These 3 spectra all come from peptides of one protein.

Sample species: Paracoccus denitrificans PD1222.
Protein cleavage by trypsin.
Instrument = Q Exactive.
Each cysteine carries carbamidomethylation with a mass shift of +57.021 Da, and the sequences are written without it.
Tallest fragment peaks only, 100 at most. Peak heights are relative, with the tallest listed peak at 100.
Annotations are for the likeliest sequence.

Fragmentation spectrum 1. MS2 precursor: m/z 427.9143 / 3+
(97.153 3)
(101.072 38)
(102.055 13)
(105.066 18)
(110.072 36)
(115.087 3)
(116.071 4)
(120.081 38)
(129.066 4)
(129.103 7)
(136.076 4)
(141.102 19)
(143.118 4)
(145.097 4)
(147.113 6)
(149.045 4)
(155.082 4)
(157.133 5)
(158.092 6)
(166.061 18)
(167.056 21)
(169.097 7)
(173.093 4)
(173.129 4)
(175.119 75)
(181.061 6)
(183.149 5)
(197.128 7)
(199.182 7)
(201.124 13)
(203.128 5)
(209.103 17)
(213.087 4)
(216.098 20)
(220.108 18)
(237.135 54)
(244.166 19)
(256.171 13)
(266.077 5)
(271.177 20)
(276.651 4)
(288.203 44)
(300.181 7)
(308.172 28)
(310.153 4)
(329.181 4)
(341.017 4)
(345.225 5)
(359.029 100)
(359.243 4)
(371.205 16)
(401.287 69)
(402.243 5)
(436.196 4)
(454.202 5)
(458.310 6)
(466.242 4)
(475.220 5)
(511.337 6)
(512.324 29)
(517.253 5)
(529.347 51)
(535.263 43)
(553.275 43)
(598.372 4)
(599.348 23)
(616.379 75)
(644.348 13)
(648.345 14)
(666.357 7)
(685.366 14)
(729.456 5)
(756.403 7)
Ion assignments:
  175.119 y1 +R
  288.203 y2 +L
  401.287 y3 +L
  529.347 y4 +Q
  616.379 y5 +S
  729.456 y6 +L
  237.135 b2 +VH
  308.172 b3 +A
  466.242 b5 +TG
  553.275 b6 +S
  666.357 b7 +L
  158.092 y1-17
  271.177 y2-17
  511.337 y4-18
  512.324 y4-17
  598.372 y5-18
  599.348 y5-17
  300.181 y5-17(2+)
  535.263 b6-18
  648.345 b7-18
  145.097 AT-28 internal
  155.082 AT-18 internal
  173.093 AT internal
  173.129 SL-28 internal
  201.124 SL internal
  209.103 HA internal
  216.098 SQ internal
  310.153 HAT internal
  329.181 LSQ internal
  101.072 imm. Q
  110.072 imm. H
Matches:
  VHATGSLSQLLR: 99%

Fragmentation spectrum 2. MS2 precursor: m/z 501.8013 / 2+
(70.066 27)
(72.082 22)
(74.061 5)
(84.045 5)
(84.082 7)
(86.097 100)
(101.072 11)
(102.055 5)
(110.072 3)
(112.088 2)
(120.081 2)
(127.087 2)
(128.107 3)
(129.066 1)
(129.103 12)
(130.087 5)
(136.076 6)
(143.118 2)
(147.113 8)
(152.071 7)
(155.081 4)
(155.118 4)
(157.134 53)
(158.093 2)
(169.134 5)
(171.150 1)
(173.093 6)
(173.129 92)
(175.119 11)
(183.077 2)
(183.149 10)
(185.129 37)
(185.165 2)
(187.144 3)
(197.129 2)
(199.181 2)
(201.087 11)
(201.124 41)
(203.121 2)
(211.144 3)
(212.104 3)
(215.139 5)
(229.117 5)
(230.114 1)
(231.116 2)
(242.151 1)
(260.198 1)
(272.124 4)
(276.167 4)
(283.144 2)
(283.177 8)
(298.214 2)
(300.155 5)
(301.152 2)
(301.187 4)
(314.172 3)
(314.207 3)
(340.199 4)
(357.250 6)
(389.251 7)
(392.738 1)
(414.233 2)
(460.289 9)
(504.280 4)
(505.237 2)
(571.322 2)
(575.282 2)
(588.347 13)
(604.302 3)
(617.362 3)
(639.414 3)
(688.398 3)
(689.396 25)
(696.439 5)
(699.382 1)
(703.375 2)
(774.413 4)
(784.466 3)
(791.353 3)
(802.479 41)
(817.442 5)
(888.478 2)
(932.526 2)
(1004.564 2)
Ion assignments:
  175.119 y1 +R
  276.167 y2 +T
  389.251 y3 +L
  460.289 y4 +A
  588.347 y5 +Q
  689.396 y6 +T
  802.479 y7 +L
  201.124 b2 +TV
  314.207 b3 +L
  158.093 y1-17
  571.322 y5-17
  784.466 y7-18
  392.738 y7-18(2+)
  74.061 a1
  173.129 a2
  187.144 LT-28 internal
  197.129 LT-18 internal
  212.104 TQ-18 internal
  215.139 LT internal
  230.114 TQ internal
  301.152 TQA internal
  414.233 LTQA internal
  72.082 imm. V
  84.045 imm. Q-17
  86.097 imm. L/I
  101.072 imm. Q
  112.088 imm. R-17
Matches:
  TVLTQALTR: 99%
Looks chimeric with: LAEAIDLTR, charge 2, m/z 501.28; its peaks: b2 185.129, b3 314.172, y4 504.280, y5 617.362, y6 688.398, y7 817.442, y8 888.478

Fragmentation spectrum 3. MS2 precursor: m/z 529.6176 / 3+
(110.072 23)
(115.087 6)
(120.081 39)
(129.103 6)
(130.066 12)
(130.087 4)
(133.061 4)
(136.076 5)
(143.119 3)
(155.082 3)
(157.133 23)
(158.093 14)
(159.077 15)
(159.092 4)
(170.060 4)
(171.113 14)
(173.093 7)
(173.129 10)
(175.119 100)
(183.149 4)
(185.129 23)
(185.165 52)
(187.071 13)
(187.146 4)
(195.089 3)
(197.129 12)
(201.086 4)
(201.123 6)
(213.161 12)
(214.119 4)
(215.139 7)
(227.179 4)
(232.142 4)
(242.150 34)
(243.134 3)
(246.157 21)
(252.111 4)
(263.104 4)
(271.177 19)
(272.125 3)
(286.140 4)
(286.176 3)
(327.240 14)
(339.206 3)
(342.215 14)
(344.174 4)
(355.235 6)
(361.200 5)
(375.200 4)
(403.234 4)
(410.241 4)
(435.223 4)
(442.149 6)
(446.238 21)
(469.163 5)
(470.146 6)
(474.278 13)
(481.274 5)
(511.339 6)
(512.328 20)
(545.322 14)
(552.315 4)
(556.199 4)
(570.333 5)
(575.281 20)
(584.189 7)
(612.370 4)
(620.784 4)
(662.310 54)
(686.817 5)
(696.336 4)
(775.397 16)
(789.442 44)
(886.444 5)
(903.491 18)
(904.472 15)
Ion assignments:
  175.119 y1 +R
  246.157 y2 +A
  375.200 y3 +E
  446.238 y4 +A
  575.281 y5 +E
  662.310 y6 +S
  775.397 y7 +I
  185.129 b2 +LA
  612.370 b7
  158.093 y1-17
  157.133 a2
  214.119 AAA internal
  272.125 AAE internal
  286.176 ALT internal
Matches:
  LALTAAAAEISEAEAR: 99%

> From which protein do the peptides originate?
DNA-binding transcriptional regulator NtrC (Pden_4129, A1B9J9).

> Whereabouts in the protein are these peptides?
TVLTQALTR (16-24), VHATGSLSQLLR (29-40), LALTAAAAEISEAEAR (348-363).

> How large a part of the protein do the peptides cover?
37 of 485 amino acid residues (8%).